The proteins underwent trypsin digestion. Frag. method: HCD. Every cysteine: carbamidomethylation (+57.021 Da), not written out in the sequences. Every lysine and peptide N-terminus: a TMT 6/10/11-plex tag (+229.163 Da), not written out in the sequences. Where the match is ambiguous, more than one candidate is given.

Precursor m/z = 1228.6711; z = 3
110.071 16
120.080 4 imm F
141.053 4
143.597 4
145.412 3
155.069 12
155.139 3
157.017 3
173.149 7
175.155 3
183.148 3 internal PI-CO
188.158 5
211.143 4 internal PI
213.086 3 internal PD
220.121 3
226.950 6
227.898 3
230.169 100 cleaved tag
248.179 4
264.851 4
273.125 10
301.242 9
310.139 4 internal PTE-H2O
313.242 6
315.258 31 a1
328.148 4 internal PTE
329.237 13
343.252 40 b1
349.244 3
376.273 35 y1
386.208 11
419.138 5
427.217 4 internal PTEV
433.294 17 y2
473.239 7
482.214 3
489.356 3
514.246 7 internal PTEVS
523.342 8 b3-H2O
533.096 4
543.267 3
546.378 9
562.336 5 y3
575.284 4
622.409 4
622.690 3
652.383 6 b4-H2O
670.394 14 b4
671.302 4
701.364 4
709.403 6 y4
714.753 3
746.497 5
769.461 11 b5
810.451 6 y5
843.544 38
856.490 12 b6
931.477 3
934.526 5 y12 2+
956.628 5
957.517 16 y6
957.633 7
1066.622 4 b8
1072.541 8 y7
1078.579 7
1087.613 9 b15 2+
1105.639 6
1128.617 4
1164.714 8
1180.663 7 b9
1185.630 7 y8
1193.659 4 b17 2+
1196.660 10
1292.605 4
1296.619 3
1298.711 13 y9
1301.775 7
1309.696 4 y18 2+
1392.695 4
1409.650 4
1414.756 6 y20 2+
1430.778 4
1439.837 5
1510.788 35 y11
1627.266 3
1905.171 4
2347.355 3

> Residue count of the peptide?
Length: 26 residues.

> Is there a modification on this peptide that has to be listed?
None.

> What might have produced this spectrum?
LPTEVSPINYSLCLKPDLLDFTFEGK, probability 0.99